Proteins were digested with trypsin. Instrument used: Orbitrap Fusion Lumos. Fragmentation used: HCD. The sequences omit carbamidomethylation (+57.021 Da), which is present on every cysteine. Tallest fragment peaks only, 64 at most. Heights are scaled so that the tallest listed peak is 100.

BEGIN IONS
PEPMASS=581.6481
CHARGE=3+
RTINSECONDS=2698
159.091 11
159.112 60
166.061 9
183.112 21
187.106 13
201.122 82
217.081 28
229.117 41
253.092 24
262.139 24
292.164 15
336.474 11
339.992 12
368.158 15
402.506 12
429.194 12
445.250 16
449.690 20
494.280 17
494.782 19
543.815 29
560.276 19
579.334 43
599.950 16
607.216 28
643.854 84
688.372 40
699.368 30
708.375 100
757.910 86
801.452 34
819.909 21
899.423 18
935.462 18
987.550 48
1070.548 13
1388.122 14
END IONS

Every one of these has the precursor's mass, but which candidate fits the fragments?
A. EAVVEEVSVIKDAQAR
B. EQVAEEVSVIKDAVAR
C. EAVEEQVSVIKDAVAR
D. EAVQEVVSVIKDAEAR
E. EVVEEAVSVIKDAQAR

The answer is EVVEEAVSVIKDAQAR, option E.

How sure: 99%
Fragment ions: 445.250 y4+; 560.276 y5+; 688.372 y6+; 801.452 y7+; 987.550 y9+; 494.280 y9++; 543.815 y10++; 579.334 y11++; 643.854 y12++; 708.375 y13++; 757.910 y14++; 229.117 b2+; 699.368 y13-H2O++; 201.122 a2+; 159.112 internal-VS-CO; 187.106 internal-VS; 429.194 internal-VEEA; 494.782 y9++ M+1